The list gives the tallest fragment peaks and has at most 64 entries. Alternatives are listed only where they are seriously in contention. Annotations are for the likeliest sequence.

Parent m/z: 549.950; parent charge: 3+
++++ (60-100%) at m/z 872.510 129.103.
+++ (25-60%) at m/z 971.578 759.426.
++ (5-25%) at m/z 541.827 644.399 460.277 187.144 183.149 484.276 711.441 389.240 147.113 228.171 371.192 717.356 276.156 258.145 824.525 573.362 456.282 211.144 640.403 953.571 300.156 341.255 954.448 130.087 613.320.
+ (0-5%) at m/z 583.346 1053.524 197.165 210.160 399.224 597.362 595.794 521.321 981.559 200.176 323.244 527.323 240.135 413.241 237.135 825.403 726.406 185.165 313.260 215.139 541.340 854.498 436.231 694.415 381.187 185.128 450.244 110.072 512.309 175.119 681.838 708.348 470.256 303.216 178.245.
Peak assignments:
* 175.119 = y1
* 303.216 = y2
* 954.448 = y7
* 1053.524 = y8
* 595.794 = y9++
* 681.838 = y11++
* 717.356 = y12++
* 215.139 = b2
* 708.348 = y12-H2O++
* 187.144 = a2
* 110.072 = H immonium
Top candidate: TIATAHVEYETEKR (prob. 0.90)
Formula: C71H114N20O25
Explained intensity: 8%
Bonds covered: 7 of 13
Peptide ends: one end was not made by the enzyme
Residues whose order the peaks leave open: T1-I2, T4-A5, E8-E12

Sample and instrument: This one is from Moorella thermoacetica ATCC 39073. Proteins were digested with trypsin. Peptides were fragmented with HCD and the spectra were recorded on Orbitrap Fusion Lumos.